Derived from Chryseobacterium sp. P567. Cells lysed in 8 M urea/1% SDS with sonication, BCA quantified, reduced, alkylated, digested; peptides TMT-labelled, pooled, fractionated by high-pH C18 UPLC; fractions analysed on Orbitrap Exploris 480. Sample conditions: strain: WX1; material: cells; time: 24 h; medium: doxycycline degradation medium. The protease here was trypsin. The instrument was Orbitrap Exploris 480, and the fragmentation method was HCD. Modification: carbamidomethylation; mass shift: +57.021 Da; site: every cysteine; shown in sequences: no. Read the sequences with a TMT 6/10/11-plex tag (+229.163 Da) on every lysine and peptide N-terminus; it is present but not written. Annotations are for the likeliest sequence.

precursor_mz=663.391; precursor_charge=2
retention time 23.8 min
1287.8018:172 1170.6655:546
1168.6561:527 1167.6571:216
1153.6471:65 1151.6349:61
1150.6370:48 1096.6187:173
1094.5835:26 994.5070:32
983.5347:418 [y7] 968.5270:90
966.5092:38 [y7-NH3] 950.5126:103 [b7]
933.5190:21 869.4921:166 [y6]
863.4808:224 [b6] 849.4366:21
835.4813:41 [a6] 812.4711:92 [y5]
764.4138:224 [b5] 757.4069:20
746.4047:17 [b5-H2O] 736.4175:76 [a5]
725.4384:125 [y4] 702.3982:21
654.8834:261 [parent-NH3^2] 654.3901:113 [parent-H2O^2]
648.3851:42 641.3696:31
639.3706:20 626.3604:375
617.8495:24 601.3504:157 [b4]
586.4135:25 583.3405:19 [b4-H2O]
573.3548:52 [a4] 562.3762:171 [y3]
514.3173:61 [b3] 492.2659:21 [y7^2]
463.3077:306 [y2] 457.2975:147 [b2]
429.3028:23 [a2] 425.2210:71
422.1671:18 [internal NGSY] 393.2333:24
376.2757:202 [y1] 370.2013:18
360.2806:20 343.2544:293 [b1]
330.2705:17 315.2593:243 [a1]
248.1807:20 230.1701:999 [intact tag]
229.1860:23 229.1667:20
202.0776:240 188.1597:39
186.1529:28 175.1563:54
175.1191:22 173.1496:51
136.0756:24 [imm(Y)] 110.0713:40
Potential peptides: {"INGSYVSK": "high, 90%"}
Modified residues: only the fixed ones
Chemical formula: C54[13C]8H102N12[15N]2O17
Calculated mass: 1324.7756 Da
Intensity explained: 59%
Bonds covered: 7 of 7
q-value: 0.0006
Observed mass: 1324.767 Da